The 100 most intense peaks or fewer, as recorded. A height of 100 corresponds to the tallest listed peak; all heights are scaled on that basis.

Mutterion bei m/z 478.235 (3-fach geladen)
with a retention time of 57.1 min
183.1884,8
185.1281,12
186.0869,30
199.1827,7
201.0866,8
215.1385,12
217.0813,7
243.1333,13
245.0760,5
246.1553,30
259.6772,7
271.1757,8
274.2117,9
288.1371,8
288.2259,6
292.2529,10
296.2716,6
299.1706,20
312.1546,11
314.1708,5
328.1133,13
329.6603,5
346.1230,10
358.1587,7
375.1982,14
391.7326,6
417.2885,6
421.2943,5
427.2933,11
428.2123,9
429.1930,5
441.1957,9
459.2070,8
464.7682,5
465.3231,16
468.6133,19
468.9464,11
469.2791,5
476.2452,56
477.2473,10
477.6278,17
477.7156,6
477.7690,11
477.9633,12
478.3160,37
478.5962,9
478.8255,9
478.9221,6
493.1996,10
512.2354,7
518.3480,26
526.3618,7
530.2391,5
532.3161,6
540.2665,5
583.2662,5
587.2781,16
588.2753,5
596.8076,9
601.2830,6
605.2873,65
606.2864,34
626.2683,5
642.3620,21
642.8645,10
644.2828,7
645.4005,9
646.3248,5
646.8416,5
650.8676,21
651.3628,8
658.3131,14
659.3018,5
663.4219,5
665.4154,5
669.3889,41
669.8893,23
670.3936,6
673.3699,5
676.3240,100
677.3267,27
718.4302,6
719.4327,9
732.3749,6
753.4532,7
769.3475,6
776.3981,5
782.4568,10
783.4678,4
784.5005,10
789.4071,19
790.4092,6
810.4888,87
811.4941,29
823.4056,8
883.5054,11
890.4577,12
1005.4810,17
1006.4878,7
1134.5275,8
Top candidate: [Carbamyl]-AALEDTLAETEAR (prob. 0.99)
PTMs: carbamylation on the N-terminus | Molecular formula: C58H97N17O25 | Theoretical neutral mass: 1431.6842 Da | Intensity explained: 42% | Protein match: Keratin, type I cytoskeletal 19 (KRT19, P08727) | Measured neutral mass: 1431.683 Da | Order taken from the database: A1-A2, A12-R13
Fragment matches:
186.0869 b2
246.1553 y2
271.1757 a3
299.1706 b3
314.1708 internal ALE
328.1133 internal EDT-H2O
329.6603 y6-H2O²⁺
346.1230 internal EDT
358.1587 internal LED
375.1982 y3
428.2123 b4
459.2070 internal LEDT
476.2452 y4
477.2473 y4 M+1
587.2781 y5-H2O
605.2873 y5
606.2864 y5 M+1
644.2828 b6
658.3131 y6-H2O
659.3018 y6-NH3
676.3240 y6
677.3267 y6 M+1
789.4071 y7
790.4092 y7 M+1
890.4577 y8
1005.4810 y9
1006.4878 y9 M+1
1134.5275 y10

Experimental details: Species of origin: Homo sapiens. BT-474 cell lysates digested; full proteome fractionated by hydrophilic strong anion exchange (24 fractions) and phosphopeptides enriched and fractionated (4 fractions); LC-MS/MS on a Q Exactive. Proteolysis: trypsin. Fragmentation type: HCD.